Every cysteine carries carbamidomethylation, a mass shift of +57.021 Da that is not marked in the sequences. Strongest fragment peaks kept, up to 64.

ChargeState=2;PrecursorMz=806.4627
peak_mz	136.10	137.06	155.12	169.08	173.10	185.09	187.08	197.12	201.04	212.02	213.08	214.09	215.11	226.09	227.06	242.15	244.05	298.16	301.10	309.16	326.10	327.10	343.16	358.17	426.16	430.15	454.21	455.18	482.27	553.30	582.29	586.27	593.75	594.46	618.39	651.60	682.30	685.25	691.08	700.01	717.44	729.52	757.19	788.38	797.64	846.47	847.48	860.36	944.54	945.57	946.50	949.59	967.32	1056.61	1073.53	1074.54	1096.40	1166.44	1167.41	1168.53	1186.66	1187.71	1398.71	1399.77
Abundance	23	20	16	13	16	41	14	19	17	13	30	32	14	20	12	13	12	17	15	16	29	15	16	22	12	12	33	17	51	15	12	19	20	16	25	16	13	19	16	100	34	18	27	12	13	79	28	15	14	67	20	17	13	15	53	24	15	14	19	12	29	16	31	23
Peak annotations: 185.09 y_1, 298.16 y_2, 482.27 y_4, 618.39 y_5, 717.44 y_6, 846.47 y_7, 945.57 y_8, 1073.53 y_9, 1186.66 y_10, 593.75 y_10^2, 651.60 y_11^2, 1398.71 y_12, 700.01 y_12^2, 757.19 y_13^2, 214.09 b_2, 426.16 b_4, 1056.61 y_9-NH3, 197.12 b_2-NH3, 797.64 parent-H2O^2, 847.48 y_7 13C, 946.50 y_8 13C, 1074.54 y_9 13C, 1187.71 y_10 13C, 1399.77 y_12 13C
Putative peptide: VNPDLQVEVK(+8)PSIR(+10)
Match probability: 0.99
PTMs: a heavy SILAC label on K10 and a heavy SILAC label on R14
Formula: C58[13C]12H120N14[15N]6O22
Calculated mass: 1610.9111 Da
Share of listed intensity explained: 54%
Backbone bonds with an ion: 12 of 13
Protein match: Zinc finger RNA-binding protein (ZFR, Q96KR1)
Location: 614-627
Measured neutral mass: 1610.911 Da

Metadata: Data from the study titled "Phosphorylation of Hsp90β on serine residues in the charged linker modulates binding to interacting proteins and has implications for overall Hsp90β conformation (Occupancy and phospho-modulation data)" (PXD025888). The biological source of the sample is Homo sapiens. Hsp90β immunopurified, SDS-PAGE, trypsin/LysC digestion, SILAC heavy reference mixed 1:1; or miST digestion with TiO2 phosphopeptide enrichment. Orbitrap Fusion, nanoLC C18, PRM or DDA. Which instrument? Orbitrap Fusion. Fragments were measured at unit resolution, so match them within 0.5 m/z.